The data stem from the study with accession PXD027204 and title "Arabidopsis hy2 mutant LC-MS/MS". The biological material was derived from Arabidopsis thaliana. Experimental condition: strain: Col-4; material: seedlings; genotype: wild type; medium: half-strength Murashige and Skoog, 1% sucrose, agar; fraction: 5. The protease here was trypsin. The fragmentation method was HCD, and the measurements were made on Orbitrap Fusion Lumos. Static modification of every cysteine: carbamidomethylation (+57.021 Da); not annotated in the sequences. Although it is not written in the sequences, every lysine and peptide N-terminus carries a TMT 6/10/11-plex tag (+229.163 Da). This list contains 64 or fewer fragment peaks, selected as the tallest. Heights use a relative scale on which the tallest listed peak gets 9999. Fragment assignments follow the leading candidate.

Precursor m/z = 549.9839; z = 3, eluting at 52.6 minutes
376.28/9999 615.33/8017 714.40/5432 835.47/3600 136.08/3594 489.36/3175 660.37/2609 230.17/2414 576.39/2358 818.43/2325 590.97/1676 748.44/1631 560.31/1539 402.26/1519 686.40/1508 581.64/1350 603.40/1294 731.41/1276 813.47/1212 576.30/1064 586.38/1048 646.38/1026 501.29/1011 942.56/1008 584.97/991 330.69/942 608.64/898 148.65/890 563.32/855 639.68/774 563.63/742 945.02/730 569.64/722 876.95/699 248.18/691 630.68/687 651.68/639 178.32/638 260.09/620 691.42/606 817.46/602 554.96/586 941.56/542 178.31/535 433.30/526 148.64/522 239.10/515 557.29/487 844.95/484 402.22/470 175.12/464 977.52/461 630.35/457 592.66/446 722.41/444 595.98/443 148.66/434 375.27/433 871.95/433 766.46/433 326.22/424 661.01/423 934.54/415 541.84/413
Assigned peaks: 376.28 -> y1+ +K; 489.36 -> y2+ +I; 576.39 -> y3+ +S; 691.42 -> y4+ +D; 748.44 -> y5+ +G; 835.47 -> y6+ +S; 934.54 -> y7+ +V; 402.22 -> b2+ +DG; 501.29 -> b3+ +V; 615.33 -> b4+ +N; 714.40 -> b5+ +V; 813.47 -> b6+ +V; 817.46 -> y6-H2O+; 686.40 -> a5+; 260.09 -> int. SGD; 230.17 -> cleaved tag
Best match: DGVNVVSGDSIK (99%)
Modified residues: only the fixed ones; Calculated mass: 1646.9245 Da; Error: +3.3 ppm; Share of listed intensity explained: 51%; Cleavages seen: 10 of 11; Measured neutral mass: 1646.930 Da